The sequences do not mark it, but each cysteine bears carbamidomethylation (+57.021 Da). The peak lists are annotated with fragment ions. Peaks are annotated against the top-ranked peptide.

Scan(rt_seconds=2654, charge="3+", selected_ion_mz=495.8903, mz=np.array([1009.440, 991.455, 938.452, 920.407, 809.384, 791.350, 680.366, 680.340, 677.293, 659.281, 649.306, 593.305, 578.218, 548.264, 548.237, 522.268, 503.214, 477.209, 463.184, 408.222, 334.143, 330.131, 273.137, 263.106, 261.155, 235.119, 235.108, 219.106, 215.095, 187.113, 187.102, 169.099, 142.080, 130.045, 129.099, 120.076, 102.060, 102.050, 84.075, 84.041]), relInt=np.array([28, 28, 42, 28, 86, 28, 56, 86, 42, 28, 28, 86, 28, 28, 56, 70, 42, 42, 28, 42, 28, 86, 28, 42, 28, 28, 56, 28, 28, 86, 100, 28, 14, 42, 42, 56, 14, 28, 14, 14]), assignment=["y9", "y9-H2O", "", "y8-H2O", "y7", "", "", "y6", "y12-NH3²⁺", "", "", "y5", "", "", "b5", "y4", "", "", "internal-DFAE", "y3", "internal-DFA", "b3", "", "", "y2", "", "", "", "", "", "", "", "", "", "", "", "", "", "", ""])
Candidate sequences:
- DVDFAEESANFNK - very high
Modified residues: none; Chemical formula: C64H92N16O25; Calculated mass: 1484.6420 Da; Matched intensity: 43%; Bond coverage: 9 of 12; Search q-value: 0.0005; Source protein: Flagellin A (flaA, P0A0S1); Position in protein: 471-483; Species: Helicobacter pylori; Observed mass: 1484.649 Da; Order not fixed by the main ion series: D1-D3, N12-K13

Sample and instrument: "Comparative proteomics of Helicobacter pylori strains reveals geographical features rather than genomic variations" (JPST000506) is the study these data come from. Conditions of this sample: organism: Helicobacter pylori. The protease here was trypsin.